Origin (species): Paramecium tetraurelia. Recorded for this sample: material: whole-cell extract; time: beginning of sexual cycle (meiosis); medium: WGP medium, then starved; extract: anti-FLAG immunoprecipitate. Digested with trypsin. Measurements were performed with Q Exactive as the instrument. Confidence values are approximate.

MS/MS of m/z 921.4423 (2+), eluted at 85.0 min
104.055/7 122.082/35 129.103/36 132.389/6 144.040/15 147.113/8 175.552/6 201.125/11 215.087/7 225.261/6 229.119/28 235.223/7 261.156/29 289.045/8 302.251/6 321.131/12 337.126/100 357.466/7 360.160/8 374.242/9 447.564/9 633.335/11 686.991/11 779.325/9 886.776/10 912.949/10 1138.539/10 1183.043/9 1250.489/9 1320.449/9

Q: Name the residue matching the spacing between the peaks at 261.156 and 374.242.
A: Difference 113.086, in line with leucine or isoleucine (L/I) (residue mass 113.084).

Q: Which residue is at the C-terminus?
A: Lysine (K).

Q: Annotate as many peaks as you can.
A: 147.113 [y1], 261.156 [y2], 374.242 [y3], 633.335 [y5], 1138.539 [y9], 229.119 [b2], 360.160 [b3], 129.103 [y1-18], 201.125 [a2], 104.055 [immonium M]

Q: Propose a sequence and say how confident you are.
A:
* DLMSKEDNYIMQINK: 0.99

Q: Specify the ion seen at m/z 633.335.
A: Assignment for m/z 633.335: y5, i.e. the last 5 residues (MQINK), charge 1+.

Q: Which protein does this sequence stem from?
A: Uncharacterized protein (GSPATT00010783001, A0CUZ8), residues 192 to 206.

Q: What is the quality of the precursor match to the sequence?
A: Compared with the calculated m/z (921.4422), the error amounts to +0.1 ppm.